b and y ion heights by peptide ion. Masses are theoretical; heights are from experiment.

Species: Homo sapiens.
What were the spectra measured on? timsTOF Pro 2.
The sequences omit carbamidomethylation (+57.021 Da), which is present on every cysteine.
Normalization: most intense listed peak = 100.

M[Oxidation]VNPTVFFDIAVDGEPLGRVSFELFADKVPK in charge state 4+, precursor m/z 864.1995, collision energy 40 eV
343.234	63 [y3]
361.154	49 [b3]
471.329	75 [y4]
523.798	77 [y9++]
559.254	67 [b5]
586.356	48 [y5]
657.393	60 [y6]
658.323	71 [b6]
796.943	95 [y14++]
804.461	59 [y7]
805.391	89 [b7]
902.012	77 [y16++]
952.460	40 [b8]
966.533	32 [y17++]
995.044	56 [y18++]
1052.557	87 [y19++]
1067.487	61 [b9]
1102.092	71 [y20++]
1137.610	100 [y21++]
1194.152	49 [y22++]
1251.608	30 [b11]
1251.666	63 [y23++]
1280.688	7 [y11]
1325.200	49 [y24++]
1325.665	41 [b24++]
1448.268	46 [y26++]

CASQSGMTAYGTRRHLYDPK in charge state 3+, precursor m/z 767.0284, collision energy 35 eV
232.075	34 [b2]
244.166	27 [y2]
319.107	27 [b3]
534.198	23 [b5]
635.340	22 [y5]
738.889	42 [y12++]
789.413	24 [y13++]
883.444	18 [y15++]
894.344	24 [b9]
926.960	47 [y16++]
990.989	24 [y17++]
1028.460	100 [b18++]
1034.505	32 [y18++]
1070.024	18 [y19++]
1527.679	15 [b14]

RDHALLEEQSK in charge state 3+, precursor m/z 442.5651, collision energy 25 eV
205.101	75 [b3++]
240.619	62 [b4++]
272.135	47 [b2]
297.161	65 [b5++]
353.703	43 [b6++]
362.203	49 [y3]
409.194	77 [b3]
418.225	57 [b7++]
459.251	48 [y8++]
480.231	55 [b4]
482.746	100 [b8++]
491.246	61 [y4]
590.291	73 [b10++]
593.315	19 [b5]
620.289	67 [y5]
706.399	16 [b6]
733.373	51 [y6]
835.442	33 [b7]
846.457	12 [y7]
964.485	27 [b8]

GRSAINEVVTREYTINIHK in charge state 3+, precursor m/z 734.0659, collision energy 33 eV
284.172	34 [y2]
397.256	30 [y3]
511.299	32 [y4]
728.369	41 [b7]
736.915	51 [y12++]
788.908	42 [b14++]
827.437	34 [b8]
845.450	48 [b15++]
858.457	100 [y14++]
902.471	67 [b16++]
926.505	46 [b9]
959.013	50 [b17++]
994.034	55 [y17++]
1027.542	60 [b18++]
1027.553	24 [b10]

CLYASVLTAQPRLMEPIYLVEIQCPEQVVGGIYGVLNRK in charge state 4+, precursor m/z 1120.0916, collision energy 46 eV
274.122	81 [b2]
437.185	42 [b3]
508.222	65 [b4]
538.814	100 [y10++]
595.254	53 [b5]
694.323	72 [b6]
737.398	88 [b13++]
807.407	59 [b7]
814.960	61 [y15++]
908.455	63 [b8]
979.492	24 [b9]
1076.621	15 [y10]
1107.550	18 [b10]
1129.602	80 [y20++]
1175.690	50 [y11]
1224.637	60 [b21++]
1281.179	68 [b22++]
1628.912	74 [y15]

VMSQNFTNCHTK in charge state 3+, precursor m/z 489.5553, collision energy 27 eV
248.160	33 [y2]
318.148	12 [b3]
330.150	24 [y5++]
380.674	24 [y6++]
385.219	28 [y3]
446.207	14 [b4]
454.208	28 [y7++]
511.230	28 [y8++]
545.250	50 [y4]
560.250	9 [b5]
575.259	41 [y9++]
610.253	27 [b10++]
618.775	6 [y10++]
659.293	48 [y5]
684.295	24 [y11++]
707.318	17 [b6]
760.341	100 [y6]
907.409	68 [y7]
1021.452	27 [y8]
1149.511	10 [y9]
1236.543	12 [y10]

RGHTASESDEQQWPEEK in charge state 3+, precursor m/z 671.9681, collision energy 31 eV
214.130	47 [b2]
262.140	62 [b5++]
305.656	54 [b6++]
351.189	63 [b3]
405.198	64 [y3]
408.698	84 [y6++]
413.694	72 [b8++]
452.236	31 [b4]
471.207	55 [b9++]
472.727	67 [y7++]
502.251	99 [y4]
523.274	25 [b5]
535.729	49 [b10++]
537.249	63 [y8++]
599.758	61 [b11++]
610.306	27 [b6]
638.278	46 [y10++]
663.787	100 [b12++]
688.330	42 [y5]
739.348	49 [b7]
746.315	99 [y12++]
756.827	66 [b13++]
805.353	48 [b14++]
816.389	27 [y6]
826.380	11 [b8]
929.398	39 [y16++]
934.396	47 [b16++]
941.407	44 [b9]
944.447	26 [y7]
1070.450	33 [b10]
1073.490	68 [y8]
1198.508	35 [b11]
1275.549	16 [y10]
1326.567	15 [b12]

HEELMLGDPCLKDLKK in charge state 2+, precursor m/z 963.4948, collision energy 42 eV
388.292	100 [y3]
503.319	86 [y4]
509.235	60 [b4]
640.276	76 [b5]
925.408	44 [b8]

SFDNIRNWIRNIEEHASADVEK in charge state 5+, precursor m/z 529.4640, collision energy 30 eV
276.155	91 [y2]
375.224	11 [y3]
561.288	100 [y5]
648.320	64 [y6]
719.357	54 [y7]
749.368	70 [y13++]
856.416	60 [y8]
894.445	91 [b14++]

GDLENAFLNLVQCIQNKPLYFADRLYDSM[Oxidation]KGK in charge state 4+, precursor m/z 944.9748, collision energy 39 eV
240.136	6 [y4++]
286.140	92 [b3]
415.182	73 [b4]
529.225	52 [b5]
557.290	69 [y9++]
600.262	91 [b6]
747.331	69 [b7]
805.388	64 [y13++]
844.387	66 [y7]
860.415	48 [b8]
974.458	44 [b9]
974.503	95 [y16++]
1084.562	100 [b19++]
1087.542	39 [b10]
1186.610	52 [b11]
1232.112	57 [y20++]
1296.141	7 [y21++]
1515.781	31 [y25++]
1589.315	52 [y26++]

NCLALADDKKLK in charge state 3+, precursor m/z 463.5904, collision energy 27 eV
275.081	37 [b2]
316.211	47 [y5++]
388.165	74 [b3]
388.292	24 [y3]
409.243	56 [y7++]
459.202	34 [b4]
465.785	60 [y8++]
501.303	100 [y9++]
516.387	14 [y4]
557.845	56 [y10++]
565.287	30 [b10++]
572.286	53 [b5]
637.860	55 [y11++]
643.323	24 [b6]
746.441	31 [y6]
817.478	48 [y7]
930.562	24 [y8]
1001.599	24 [y9]

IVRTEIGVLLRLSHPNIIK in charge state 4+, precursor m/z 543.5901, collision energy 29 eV
292.692	62 [y5++]
373.281	46 [y3]
385.232	56 [b7++]
470.309	42 [b4]
487.324	54 [y4]
539.330	75 [y9++]
584.377	34 [y5]
595.872	70 [y10++]
599.351	64 [b5]
652.414	100 [y11++]
682.443	44 [b12++]
701.948	95 [y12++]
712.435	46 [b6]
725.959	67 [b13++]
730.459	58 [y13++]
769.457	38 [b7]
787.001	45 [y14++]
794.488	50 [b14++]
868.525	66 [b8]